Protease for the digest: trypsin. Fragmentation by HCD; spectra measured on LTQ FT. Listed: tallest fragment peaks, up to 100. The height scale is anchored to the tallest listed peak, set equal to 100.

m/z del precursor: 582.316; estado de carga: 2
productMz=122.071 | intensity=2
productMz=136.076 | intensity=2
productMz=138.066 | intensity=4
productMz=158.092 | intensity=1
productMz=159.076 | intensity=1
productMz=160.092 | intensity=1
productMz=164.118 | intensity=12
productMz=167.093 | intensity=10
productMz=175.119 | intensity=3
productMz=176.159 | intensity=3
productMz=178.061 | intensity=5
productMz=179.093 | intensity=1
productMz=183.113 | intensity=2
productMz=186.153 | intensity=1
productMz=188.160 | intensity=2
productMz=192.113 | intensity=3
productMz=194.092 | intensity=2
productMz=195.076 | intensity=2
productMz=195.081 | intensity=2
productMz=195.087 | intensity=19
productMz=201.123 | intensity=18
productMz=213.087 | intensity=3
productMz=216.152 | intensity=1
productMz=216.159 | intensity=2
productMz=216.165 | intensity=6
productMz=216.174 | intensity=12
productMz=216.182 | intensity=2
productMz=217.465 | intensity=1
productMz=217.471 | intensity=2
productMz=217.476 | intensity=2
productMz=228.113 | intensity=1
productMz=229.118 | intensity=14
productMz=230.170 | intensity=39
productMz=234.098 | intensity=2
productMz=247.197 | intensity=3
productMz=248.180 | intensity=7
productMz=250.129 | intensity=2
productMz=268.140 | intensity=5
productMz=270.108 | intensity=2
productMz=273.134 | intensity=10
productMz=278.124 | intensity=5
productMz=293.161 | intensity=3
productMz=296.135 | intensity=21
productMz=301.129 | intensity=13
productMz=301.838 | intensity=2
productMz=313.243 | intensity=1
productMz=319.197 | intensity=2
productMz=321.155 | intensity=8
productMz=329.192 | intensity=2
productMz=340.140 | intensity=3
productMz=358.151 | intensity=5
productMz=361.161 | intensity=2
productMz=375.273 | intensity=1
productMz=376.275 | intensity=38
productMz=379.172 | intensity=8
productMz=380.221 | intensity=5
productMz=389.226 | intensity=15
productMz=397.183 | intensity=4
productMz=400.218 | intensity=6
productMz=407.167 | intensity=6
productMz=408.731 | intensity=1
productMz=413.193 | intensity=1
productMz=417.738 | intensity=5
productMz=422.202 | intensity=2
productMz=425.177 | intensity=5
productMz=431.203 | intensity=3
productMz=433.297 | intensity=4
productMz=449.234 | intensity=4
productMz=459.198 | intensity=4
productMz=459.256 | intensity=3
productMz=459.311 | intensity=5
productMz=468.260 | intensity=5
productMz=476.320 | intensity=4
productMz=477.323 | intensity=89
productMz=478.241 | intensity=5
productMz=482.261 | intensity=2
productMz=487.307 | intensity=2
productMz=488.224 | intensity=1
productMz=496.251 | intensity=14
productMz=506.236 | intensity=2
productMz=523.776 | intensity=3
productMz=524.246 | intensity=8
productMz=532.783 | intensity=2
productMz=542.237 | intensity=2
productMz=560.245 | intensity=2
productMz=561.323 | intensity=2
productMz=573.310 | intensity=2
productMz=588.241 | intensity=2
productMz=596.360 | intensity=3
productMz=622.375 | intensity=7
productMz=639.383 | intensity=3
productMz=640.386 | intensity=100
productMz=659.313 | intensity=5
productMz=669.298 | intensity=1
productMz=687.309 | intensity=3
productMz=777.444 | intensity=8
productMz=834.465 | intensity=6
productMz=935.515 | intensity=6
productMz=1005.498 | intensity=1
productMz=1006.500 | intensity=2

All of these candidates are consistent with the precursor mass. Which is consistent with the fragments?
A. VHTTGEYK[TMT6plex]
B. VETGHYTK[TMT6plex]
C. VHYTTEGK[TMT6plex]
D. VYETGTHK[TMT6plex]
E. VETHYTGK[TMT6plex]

B
Matches among the b and y ions: 3 for A, 13 for B, 3 for C, 2 for D and 8 for E.

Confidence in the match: 99%
Annotated peaks: y1 +K[TMT6plex] 376.275; y2 +T 477.323; y3 +Y 640.386; y4 +H 777.444; y4^2 389.226; y5 +G 834.465; y5^2 417.738; y6 +T 935.515; y6^2 468.260; y7^2 +E 532.783; b2 +VE 229.118; b5 +TGH 524.246; b6 +Y 687.309; y2-18 459.311; y3-18 622.375; y4-18^2 380.221; y5-18^2 408.731; y6-18^2 459.256; y7-18^2 523.776; b5-18 506.236; b6-18 669.298; a2 201.123; a5 496.251; a6 659.313; p-18^2 573.310; internal TG 159.076; internal GH-28 167.093; internal GH 195.087; internal HY-28 273.134; internal TGH-18 278.124; internal TGH 296.135; internal HY 301.129; internal GHY 358.151; internal ETGH 425.177; internal TGHY 459.198; imm(Y) 136.076; cleaved tag 230.170